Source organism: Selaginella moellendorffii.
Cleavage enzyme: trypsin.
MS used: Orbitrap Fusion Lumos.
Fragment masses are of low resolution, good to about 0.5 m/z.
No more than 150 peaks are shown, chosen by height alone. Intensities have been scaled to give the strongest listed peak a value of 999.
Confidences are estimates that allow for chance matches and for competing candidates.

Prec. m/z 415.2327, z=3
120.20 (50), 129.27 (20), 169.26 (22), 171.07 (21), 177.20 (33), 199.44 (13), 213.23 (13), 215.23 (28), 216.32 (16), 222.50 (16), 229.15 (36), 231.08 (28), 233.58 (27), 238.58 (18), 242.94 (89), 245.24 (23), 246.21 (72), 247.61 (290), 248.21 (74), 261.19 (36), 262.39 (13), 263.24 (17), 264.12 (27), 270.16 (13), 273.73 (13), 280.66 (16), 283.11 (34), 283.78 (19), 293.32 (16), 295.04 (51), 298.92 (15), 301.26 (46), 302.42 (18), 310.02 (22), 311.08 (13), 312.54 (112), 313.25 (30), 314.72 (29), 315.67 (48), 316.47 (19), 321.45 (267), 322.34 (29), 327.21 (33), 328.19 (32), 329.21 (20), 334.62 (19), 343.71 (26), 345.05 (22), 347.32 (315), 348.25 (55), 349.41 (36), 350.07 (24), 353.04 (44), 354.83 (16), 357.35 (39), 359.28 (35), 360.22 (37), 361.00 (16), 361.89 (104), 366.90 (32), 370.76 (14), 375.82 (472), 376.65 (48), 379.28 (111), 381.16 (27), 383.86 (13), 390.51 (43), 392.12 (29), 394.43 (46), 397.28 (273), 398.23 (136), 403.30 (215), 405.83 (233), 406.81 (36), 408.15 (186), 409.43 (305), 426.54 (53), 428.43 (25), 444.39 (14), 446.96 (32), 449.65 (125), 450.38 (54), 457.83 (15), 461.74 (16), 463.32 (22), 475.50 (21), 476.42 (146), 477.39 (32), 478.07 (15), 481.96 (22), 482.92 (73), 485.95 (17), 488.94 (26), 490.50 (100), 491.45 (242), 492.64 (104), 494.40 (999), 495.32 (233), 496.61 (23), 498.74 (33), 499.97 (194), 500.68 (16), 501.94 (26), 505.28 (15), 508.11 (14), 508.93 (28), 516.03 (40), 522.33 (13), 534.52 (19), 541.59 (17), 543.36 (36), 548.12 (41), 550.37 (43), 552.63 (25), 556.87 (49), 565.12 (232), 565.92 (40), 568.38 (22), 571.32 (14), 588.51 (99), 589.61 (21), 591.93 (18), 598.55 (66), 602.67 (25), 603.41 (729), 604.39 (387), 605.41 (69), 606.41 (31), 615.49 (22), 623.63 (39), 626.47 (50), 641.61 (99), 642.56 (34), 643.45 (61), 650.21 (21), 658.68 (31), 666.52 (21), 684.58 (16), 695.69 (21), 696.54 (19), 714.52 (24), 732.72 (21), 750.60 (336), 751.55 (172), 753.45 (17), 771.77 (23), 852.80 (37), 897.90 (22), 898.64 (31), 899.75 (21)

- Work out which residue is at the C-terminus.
  Arginine (R)

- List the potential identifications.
  KVFDLFFTAR
Estimated confidence: near certain, 99%

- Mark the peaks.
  [(246.21, "y2"), (347.32, "y3"), (494.40, "y4"), (641.61, "y5"), (321.45, "y5(2+)"), (490.50, "b4"), (603.41, "b5"), (750.60, "b6"), (375.82, "b6(2+)"), (449.65, "b7(2+)"), (476.42, "y4-18"), (499.97, "b8(2+) or y8-18(2+)"), (409.43, "precursor-18(3+)"), (120.20, "imm F"), (495.32, "y4 isotope"), (604.39, "b5 isotope"), (642.56, "y5 isotope"), (751.55, "b6 isotope")]

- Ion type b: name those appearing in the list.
  b4, b5, b6 and b7.

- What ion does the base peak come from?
  m/z 494.40 is assigned as y4, that is, the last 4 residues (FTAR), charge 1+.

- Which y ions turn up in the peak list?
  y2, y3, y4 and y5.